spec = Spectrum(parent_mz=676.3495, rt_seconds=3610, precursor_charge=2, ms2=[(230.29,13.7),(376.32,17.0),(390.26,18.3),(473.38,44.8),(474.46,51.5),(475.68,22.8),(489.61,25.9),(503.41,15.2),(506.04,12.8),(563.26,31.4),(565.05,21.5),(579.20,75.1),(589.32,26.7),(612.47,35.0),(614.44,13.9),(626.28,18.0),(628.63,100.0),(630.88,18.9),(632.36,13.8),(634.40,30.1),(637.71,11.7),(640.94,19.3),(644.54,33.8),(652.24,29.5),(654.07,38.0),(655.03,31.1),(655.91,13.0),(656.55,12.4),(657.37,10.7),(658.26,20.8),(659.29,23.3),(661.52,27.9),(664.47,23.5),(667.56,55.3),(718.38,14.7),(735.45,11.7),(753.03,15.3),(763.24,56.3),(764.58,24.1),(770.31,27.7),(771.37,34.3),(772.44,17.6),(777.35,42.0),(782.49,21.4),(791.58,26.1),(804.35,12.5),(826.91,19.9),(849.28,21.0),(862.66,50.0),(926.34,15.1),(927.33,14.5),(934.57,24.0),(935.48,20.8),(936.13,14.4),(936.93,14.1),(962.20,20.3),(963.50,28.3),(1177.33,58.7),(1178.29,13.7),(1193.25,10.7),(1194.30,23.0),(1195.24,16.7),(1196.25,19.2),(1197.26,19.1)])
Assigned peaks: {"y5": 589.32, "y6 +E": 718.38, "y7 +M": 849.28, "b1 +(+229.16)-C(+57.02)": 390.26, "b2 +L": 503.41, "b3 +M": 634.40, "b4 +E": 763.24, "b5 +V": 862.66, "b6 +T": 963.50, "b8 +VD": 1177.33, "prec-H2O²⁺": 667.56, "b8 iso1": 1178.29}
Assignment: (+229.16)-C(+57.02)LMEVTVDR 99%
Bond coverage: 7 of 8 | From protein: E3 ubiquitin-protein ligase UBR5 (UBR5, O95071) | Protein positions: 2084-2092 | Species: Homo sapiens | Order not shown by the fragments: V7-D8

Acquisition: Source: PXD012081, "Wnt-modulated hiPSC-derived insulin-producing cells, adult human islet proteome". Sample organism: Homo sapiens. Conditions of this sample: run type: fraction series; material: hiPSC-derived pancreatic endocrine cells and adult pancreatic islets (mixed in TMT pool); extract: basic pH reversed-phase peptide fraction. Protein digestion was performed with trypsin. Measured on Orbitrap Fusion (CID). Fragment tolerance: 0.5 m/z.